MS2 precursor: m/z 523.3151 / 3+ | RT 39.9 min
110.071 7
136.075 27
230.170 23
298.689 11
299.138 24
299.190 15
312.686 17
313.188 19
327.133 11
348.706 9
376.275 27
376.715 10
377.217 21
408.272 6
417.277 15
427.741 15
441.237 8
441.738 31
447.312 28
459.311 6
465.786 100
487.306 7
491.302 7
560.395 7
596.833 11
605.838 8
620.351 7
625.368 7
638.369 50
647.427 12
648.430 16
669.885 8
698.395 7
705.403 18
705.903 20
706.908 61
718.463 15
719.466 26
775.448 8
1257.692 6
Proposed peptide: (+229.16)-VK(+229.16)EN(+0.98)FDK(+229.16), 0.99
Molecular formula: C63[13C]12H121N12[15N]3O20 | Monoisotopic mass: 1566.9226 Da | Precursor neutral mass: 1566.923 Da | Order not shown by the fragments: K2-E3
Explained peaks:
110.071 7 ?
136.075 27 ?
230.170 23 intact tag
298.689 11 ?
299.138 24 ?
299.190 15 ?
312.686 17 ?
313.188 19 ?
327.133 11 ?
348.706 9 ?
376.275 27 y1
376.715 10 ?
377.217 21 ?
408.272 6 b3++
417.277 15 ?
427.741 15 ?
441.237 8 ?
441.738 31 ?
447.312 28 ?
459.311 6 ?
465.786 100 b4++
487.306 7 ?
491.302 7 y2
560.395 7 ?
596.833 11 b6++
605.838 8 ?
620.351 7 y6++
625.368 7 ?
638.369 50 y3
647.427 12 ?
648.430 16 ?
669.885 8 ?
698.395 7 ?
705.403 18 ?
705.903 20 ?
706.908 61 ?
718.463 15 ?
719.466 26 ?
775.448 8 ?
1257.692 6 ?

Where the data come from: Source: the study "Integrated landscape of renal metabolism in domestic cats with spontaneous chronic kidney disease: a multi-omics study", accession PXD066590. The biological source of the sample is Felis catus. The sample: material: kidney cortex. The peptides come from proteins digested with trypsin. The peptides were measured on Orbitrap Fusion Lumos.